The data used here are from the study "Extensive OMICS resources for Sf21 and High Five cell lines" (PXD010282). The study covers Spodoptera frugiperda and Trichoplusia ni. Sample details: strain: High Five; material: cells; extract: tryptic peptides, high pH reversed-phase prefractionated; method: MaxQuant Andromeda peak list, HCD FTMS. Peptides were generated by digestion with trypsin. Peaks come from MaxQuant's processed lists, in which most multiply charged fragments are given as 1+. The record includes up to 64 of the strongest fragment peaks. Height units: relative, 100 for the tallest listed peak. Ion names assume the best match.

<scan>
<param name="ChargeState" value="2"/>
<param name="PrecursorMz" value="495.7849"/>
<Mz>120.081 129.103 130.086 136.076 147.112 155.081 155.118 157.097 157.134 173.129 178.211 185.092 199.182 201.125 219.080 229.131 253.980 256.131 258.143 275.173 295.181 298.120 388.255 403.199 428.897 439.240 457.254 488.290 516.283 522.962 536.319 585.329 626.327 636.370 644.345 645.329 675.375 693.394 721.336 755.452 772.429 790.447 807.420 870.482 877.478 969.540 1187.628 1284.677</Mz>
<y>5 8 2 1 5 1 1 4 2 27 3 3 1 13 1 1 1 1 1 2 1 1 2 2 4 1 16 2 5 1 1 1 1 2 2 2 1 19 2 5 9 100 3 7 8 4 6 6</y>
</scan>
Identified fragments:
y1+ +K 147.112
y2+ +Q 275.173
y3+ +L 388.255
y5+ +TF 636.370
y6+ +G 693.394
y7+ +P 790.447
y8+ +S 877.478
y8++ 439.240
b2+ +IS 201.125
y1-H2O+ 129.103
y1-NH3+ 130.086
y2-NH3+ 258.143
y6-H2O+ 675.375
y7-H2O+ 772.429
a2+ 173.129
internal PG 155.081
internal SP-CO 157.097
internal SP 185.092
internal PGT 256.131
internal PGTF 403.199
internal PGTFL 516.283
internal PGTFLQ 644.345
F immonium 120.081
Candidate: ISPGTFLQK
Probability: 99%
Calculated mass: 989.5546 Da; Precursor error: +0.7 ppm; Explained intensity: 75%; Cleavages seen: 7 of 8; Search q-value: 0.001; Neutral mass: 989.555 Da